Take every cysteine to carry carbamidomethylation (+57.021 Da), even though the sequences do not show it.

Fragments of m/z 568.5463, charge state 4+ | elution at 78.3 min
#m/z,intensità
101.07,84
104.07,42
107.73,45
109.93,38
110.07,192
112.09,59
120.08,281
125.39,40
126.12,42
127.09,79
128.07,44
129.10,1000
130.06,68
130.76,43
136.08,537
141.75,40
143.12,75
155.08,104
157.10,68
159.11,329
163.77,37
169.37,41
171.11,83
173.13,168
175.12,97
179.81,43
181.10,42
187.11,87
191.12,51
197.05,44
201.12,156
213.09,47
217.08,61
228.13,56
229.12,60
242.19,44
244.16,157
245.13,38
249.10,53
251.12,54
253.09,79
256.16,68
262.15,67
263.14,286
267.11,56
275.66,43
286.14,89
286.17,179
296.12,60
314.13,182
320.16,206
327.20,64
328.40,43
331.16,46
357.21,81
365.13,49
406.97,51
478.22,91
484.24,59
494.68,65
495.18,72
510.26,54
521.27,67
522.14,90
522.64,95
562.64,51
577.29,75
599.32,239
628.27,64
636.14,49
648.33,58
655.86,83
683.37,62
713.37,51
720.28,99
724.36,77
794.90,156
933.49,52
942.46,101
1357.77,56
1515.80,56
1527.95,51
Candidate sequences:
1. LKPDTQYDIGVVAFVDHEPK	confident
Modified residues: none | Molecular formula: C104H159N25O32 | Calculated mass: 2270.1583 Da | Precursor error: -1.0 ppm | Explained intensity: 46% | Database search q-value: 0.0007 | Source protein: Fibronectin type III domain containing protein (Bm4801, A0A4E9F3V9) | Position in protein: 295-314 | Taxon: Brugia malayi | Residues the ladder does not order: L1-K2, P3-Q6, G10-V11, A13-F14, V15-D16, P19-K20
Marked peaks: 101.07 imm Q, 110.07 imm H, 120.08 imm F, 129.10 y1-H2O, 136.08 imm Y, 187.11 y3++, 242.19 b2, 244.16 y2, 256.16 internal GVV, 286.14 internal DIG, 296.12 internal PDT-H2O, 314.13 internal PDT, 327.20 internal GVVA, 510.26 y4, 521.27 y9++, 599.32 y11++, 655.86 y12++, 683.37 b6, 713.37 y13++, 720.28 internal PDTQYD, 724.36 y6, 794.90 y14++, 942.46 y8

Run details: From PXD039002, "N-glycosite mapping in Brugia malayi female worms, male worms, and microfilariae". The sample comes from Brugia malayi. Sample details: material: whole worms; time: adult female; treatment: PNGase F deglycosylation in 18O water; extract: total tryptic peptides (no enrichment). Digestion was done with trypsin. Fragmentation: HCD; instrument: Q Exactive.